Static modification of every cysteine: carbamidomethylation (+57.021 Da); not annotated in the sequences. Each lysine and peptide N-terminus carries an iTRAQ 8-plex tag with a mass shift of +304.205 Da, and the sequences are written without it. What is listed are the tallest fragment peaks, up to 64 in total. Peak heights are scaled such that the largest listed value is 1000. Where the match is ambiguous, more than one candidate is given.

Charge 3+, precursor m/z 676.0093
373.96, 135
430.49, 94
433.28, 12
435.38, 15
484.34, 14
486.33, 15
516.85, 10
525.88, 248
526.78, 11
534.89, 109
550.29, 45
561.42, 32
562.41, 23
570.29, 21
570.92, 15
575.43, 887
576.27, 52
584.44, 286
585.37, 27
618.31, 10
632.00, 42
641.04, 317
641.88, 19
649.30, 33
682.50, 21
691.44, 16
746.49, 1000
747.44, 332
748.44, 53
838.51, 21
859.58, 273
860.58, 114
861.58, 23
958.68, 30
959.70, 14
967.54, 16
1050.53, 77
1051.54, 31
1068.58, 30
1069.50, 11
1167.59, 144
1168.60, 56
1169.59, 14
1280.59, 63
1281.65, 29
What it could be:
- GAEEM[+15.9949]ETVIPVDIM[+15.9949]R (confidence 99%)
Calculated mass: 2025.0065 Da; Error: -0.2 ppm; Intensity explained: 92%; Backbone bonds with an ion: 9 of 14; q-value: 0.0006; Order taken from the database: G1-E3, D12-R15
Identified fragments: 550.29: y4 | 649.30: y5 | 746.49: y6 | 373.96: y6++ | 859.58: y7 | 430.49: y7++ | 958.68: y8 | 562.41: b3 | 691.44: b4 | 838.51: b5 | 967.54: b6 | 1068.58: b7 | 534.89: b7++ | 1167.59: b8 | 584.44: b8++ | 1280.59: b9 | 641.04: b9++ | 1050.53: b7-H2O | 525.88: b7-H2O++ | 575.43: b8-H2O++ | 632.00: b9-H2O++ | 747.44: y6 isotope | 860.58: y7 isotope | 959.70: y8 isotope | 1051.54: b7-H2O isotope | 1069.50: b7 isotope | 1168.60: b8 isotope | 1281.65: b9 isotope

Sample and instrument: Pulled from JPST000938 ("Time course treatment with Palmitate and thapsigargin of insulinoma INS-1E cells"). Species: Rattus rattus. Experimental condition: material: INS-1E insulinoma cells; strain: INS-1E. The enzyme used for digestion was trypsin. MS instrument: LTQ Orbitrap Velos | fragmentation: CID. Fragments were measured at unit resolution, so match them within 0.5 m/z.